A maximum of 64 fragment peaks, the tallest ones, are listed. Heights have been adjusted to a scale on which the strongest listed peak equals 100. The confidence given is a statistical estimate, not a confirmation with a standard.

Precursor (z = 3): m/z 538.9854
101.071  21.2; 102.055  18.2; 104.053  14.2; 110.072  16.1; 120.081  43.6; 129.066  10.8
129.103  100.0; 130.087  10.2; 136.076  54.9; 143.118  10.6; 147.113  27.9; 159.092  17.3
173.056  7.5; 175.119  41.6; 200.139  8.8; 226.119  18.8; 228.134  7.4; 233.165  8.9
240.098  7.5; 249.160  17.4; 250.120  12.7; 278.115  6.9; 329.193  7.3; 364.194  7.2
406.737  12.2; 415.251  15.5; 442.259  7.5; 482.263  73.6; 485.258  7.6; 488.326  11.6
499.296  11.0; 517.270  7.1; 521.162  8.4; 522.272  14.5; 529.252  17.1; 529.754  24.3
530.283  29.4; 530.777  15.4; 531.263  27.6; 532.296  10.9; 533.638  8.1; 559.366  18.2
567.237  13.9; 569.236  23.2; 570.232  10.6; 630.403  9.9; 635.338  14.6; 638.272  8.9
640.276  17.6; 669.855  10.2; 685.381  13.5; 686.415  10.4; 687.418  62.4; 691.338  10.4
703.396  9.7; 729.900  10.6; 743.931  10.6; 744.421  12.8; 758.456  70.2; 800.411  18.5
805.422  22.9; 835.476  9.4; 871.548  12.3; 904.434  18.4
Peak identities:
758.456,y8
687.418,y7
120.081,F immonium
175.119,y1
101.071,Q immonium
226.119,b2-H2O
559.366,y5
415.251,y12 3+
744.421,b6
871.548,y9
488.326,y4
743.931,y14 2+
686.415,y13 2+
630.403,y6
364.194,b6-NH3 2+
Peptide matches:
  KN(deam)KPQFLAGAASLLR (85%)
  KNKPQ(deam)FLAGAASLLR (10%)
Molecular formula: C73H123N21O20; Mass error: +5.6 ppm; Matched intensity: 30%; Cleavages seen: 10 of 14; Residues the ladder does not order: P4-F6, S12-L14

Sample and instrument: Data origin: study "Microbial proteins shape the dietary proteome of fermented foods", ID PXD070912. Recorded for this sample: material: tempeh; extract: SDS lysate, S-Trap tryptic peptides. Protein cleavage by trypsin. MS instrument: Orbitrap Exploris 480 | fragmentation: HCD.